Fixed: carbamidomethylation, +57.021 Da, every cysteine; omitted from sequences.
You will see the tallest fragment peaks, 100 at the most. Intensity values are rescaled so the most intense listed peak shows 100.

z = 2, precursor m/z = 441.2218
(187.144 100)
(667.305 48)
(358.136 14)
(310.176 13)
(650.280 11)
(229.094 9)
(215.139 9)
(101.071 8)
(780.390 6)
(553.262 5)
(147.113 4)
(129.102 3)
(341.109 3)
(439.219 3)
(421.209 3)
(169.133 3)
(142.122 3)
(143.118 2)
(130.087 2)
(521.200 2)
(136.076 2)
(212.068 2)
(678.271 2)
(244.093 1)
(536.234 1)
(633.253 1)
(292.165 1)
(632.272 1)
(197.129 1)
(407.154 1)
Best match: TINNEYK (almost certain)
Chemical formula: C38H60N10O14
Bond coverage: 6 of 6
Taxon: Ramazzottius varieornatus
Order not shown by the fragments: none
Explained peaks:
187.14	a2
667.31	y5
358.14	internal NNE
310.18	y2
650.28	y5-NH3
229.09	internal NN
215.14	b2
780.39	y6
553.26	y4
147.11	y1
129.10	y1-H2O
439.22	y3
421.21	y3-H2O
130.09	y1-NH3
521.20	internal NNEY
136.08	immonium Y
244.09	internal NE
536.23	y4-NH3
292.17	y2-H2O
197.13	b2-H2O
407.15	internal NEY

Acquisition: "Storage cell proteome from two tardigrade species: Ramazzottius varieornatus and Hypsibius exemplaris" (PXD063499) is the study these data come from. Organisms in this study: Ramazzottius varieornatus and Hypsibius exemplaris. Recorded for this sample: material: storage cells; treatment: starved 48 h. Cleavage enzyme: trypsin. Spectra were recorded on Orbitrap Exploris 480 using HCD fragmentation.